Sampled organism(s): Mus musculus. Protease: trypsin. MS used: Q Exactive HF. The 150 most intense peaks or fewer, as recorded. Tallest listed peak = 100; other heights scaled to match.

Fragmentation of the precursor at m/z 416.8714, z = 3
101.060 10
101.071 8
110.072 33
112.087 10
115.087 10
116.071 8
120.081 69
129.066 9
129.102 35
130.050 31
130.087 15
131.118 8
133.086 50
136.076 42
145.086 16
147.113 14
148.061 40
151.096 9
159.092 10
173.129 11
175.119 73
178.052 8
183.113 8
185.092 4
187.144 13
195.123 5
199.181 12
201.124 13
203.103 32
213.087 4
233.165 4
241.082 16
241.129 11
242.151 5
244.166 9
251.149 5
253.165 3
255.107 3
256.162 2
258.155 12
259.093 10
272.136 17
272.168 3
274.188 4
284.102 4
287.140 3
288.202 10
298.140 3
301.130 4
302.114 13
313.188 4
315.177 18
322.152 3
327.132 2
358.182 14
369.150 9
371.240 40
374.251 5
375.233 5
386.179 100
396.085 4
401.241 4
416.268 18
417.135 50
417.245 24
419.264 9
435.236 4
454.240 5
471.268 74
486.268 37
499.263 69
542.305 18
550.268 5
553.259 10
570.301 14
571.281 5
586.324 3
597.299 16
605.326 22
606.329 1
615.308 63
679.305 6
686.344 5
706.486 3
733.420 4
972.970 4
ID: RDNLAEDIM(ox)R
P(correct): 0.99
PTMs: oxidation on M9; Elemental formula: C49H85N17O19S; Mass error: -0.4 ppm; Share of listed intensity explained: 41%; Cleavages seen: 8 of 9; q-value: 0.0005; Source protein: Vimentin (Vim, P20152); Organism: Mus musculus; Peptide ends: one end was not made by the enzyme; Order not fixed by the main ion series: R1-D2
Peaks accounted for:
mz,ion
175.119,y1
322.152,y2
435.236,y3
550.268,y4
679.305,y5
272.136,b2
386.179,b3
499.263,b4
570.301,b5
258.155,y2-CH4SO
371.240,y3-CH4SO
486.268,y4-CH4SO
615.308,y5-CH4SO
686.344,y6-CH4SO
255.107,b2-NH3
369.150,b3-NH3
241.129,b4-H2O++
358.182,a3
471.268,a4
542.305,a5
112.087,immonium R-NH3